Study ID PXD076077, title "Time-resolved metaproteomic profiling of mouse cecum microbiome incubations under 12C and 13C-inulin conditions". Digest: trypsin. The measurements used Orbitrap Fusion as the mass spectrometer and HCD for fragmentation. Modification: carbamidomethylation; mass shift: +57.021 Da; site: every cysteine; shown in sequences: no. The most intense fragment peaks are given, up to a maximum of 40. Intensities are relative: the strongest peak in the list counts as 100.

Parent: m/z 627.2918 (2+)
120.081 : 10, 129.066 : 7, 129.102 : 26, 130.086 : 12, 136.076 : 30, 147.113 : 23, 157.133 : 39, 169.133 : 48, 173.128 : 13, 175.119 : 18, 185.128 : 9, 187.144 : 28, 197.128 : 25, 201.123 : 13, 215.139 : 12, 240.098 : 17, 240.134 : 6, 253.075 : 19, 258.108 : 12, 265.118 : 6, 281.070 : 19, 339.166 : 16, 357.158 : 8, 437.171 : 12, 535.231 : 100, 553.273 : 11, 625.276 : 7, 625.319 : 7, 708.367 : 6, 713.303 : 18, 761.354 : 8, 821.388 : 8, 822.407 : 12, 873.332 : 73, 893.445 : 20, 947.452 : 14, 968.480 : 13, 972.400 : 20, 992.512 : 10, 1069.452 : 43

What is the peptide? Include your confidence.
1) AIPVCCGSAYR (0.99)

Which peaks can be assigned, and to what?
imm. Y 136.076 | a2+ 157.133 | internal PV-CO 169.133 | y1+ 175.119 | b2+ 185.128 | internal PV 197.128 | y6++ 357.158 | y7++ 437.171 | y9++ 535.231 | y5+ 553.273 | y6+ 713.303 | y7+ 873.332 | y8+ 972.400 | y9+ 1069.452

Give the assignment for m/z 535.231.
The peak at m/z 535.231 is assigned to y9++, which represents the last 9 residues (PVCCGSAYR), charge 2+.

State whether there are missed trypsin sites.
No missed cleavages.

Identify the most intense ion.
Ion y9++ is the peak at m/z 535.231: the last 9 residues (PVCCGSAYR), charge 2+.

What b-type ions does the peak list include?
b2.